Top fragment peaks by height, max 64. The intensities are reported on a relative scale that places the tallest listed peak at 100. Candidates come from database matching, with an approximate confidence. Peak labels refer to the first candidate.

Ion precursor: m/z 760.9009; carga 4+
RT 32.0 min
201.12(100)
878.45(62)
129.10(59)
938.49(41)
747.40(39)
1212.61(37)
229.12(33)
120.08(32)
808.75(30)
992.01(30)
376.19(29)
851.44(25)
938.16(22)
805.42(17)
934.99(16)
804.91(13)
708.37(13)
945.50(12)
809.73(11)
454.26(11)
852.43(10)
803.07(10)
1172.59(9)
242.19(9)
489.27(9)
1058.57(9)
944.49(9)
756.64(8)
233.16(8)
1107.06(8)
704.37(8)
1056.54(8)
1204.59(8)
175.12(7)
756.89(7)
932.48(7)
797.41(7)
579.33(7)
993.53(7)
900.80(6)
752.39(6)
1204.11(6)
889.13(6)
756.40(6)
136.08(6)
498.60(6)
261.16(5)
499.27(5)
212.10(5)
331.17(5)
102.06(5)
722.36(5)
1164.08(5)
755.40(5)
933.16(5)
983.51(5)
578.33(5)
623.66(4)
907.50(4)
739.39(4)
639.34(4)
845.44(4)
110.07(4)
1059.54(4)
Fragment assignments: y1 +R 175.12, y4 +QLY 579.33, y5 +E 708.37, y7 +AK 907.50, y7^2 454.26, y12^2 747.40, y12^3 498.60, y13^2 +D 804.91, y14^2 +F 878.45, y15^2 +I 934.99, y15^3 623.66, y16^2 +N 992.01, y17^2 +E 1056.54, y18^2 +T 1107.06, y19^2 +N 1164.08, y20^2 +P 1212.61, y20^3 808.75, y21^3 +K 851.44, y22^3 +L 889.13, y23^3 +F 938.16, b2 +DI 229.12, b3 +F 376.19, b4 +L 489.27, b10 1172.59, y16-NH3^2 983.51, y20-NH3^2 1204.11, a2 201.12, p-H2O^4 756.40, p-NH3^4 756.64, int. PN 212.10, int. IF-CO 233.16, int. LK 242.19, int. IF 261.16, immonium E 102.06, immonium F 120.08, immonium Y 136.08, p-NH3^4 iso1 756.89, y13^2 iso1 805.42, y23^3 iso1 938.49
Putative IDs:
1) DIFLKPNTENIFDFRGPEAKEQLYR [very strong, 99%]
Mods: none | Backbone bonds with an ion: 16 of 24 | Species: Acididesulfobacillus acetoxydans | Measured neutral mass: 3039.574 Da

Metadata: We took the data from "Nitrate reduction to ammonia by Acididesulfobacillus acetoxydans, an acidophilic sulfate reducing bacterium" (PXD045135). The sample material stems from Acididesulfobacillus acetoxydans. Sample conditions: strain: DSM 29876; material: cells; medium: anoxic basal medium with glycerol and yeast extract; time: mid-exponential phase; treatment: sulfate as electron acceptor (20 mM sulfate). Protease for the digest: trypsin. Mass spectrometer: Orbitrap Exploris 480. Fragmentation method: HCD.